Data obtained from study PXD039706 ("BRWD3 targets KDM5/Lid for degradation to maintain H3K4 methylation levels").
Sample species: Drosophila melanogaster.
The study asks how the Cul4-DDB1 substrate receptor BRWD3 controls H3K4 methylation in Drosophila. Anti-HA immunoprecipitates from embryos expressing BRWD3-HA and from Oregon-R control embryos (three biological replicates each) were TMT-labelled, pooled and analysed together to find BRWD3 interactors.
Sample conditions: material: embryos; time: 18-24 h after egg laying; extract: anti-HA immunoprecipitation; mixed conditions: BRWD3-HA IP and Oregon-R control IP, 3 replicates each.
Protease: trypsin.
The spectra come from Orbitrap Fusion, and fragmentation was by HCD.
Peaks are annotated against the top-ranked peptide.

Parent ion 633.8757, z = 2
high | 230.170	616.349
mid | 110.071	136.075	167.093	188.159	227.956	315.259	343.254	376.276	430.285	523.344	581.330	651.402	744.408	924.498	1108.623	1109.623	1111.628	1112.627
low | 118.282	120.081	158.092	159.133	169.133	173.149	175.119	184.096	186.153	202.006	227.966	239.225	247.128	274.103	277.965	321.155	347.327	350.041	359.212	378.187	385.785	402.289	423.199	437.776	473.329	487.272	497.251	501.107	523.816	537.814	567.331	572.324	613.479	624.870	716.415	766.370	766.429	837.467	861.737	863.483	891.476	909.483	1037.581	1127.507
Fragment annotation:
* 376.276 = y1 +K[+229.1629]
* 523.344 = y2 +F
* 651.402 = y3 +Q
* 766.429 = y4 +D
* 837.467 = y5 +A
* 924.498 = y6 +S
* 343.254 = b1 +[+229.1629]-I
* 430.285 = b2 +S
* 616.349 = b4 +AD
* 744.408 = b5 +Q
* 891.476 = b6 +F
* 315.259 = a1
* 402.289 = a2
* 473.329 = a3
* 716.415 = a5
* 863.483 = a6
* 624.870 = parent-18^2+
* 274.103 = int SAD
* 120.081 = immonium F
* 230.170 = tag ion
First choice: [+229.1629]-ISADQFK[+229.1629] (near certain)
Modified residues: a TMT 6/10/11-plex tag on the N-terminus and a TMT 6/10/11-plex tag on K7
Elemental formula: C52[13C]8H97N11[15N]2O16
Intensity explained: 52%
Bond coverage: 6 of 6
Order not shown by the fragments: none